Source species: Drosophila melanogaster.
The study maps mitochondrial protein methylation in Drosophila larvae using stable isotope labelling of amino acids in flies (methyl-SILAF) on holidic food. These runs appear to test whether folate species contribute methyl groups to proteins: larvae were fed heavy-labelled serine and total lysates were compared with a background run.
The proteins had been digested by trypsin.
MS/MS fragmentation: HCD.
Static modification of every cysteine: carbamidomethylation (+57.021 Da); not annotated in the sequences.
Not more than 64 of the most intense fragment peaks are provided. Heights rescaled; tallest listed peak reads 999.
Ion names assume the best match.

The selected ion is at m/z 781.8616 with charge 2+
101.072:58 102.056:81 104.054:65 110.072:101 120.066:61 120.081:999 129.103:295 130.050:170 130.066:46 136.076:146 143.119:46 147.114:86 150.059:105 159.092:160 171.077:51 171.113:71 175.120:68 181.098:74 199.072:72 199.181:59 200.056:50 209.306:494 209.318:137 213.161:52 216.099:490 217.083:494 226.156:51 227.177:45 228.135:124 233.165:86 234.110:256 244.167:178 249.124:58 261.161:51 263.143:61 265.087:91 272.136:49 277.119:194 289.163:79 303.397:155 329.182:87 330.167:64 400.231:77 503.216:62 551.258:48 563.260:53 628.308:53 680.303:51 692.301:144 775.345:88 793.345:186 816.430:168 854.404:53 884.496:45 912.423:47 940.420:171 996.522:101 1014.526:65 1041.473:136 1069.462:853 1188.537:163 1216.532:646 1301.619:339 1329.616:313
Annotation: Imm-F = 120.081, b8 = 1069.462, b9 = 1216.532, y2-17 = 217.083, y2-18 = 216.099, a10 = 1301.619, b10 = 1329.616, y2 = 234.110, int(FE) = 277.119, b6 = 793.345, b7 = 940.420, a9 = 1188.537, Imm-Y = 136.076, b5 = 692.301, a8 = 1041.473, int(IN) = 228.135, b6-18 = 775.345, y3-18 = 329.182, int(FI-28) = 233.165, y1-18 = 102.056, y3-17 = 330.167, y1 = 120.066, Imm-Q = 101.072, int(TF) = 249.124, y7-17 = 854.404, b4 = 563.260, int(FI) = 261.161, b2 = 272.136, a7 = 912.423
Putative peptide: RDYQETFEFINT
Assignment confidence: almost certain
Monoisotopic mass: 1561.7049 Da | Order not fixed by the main ion series: R1-D2, Y3-Q4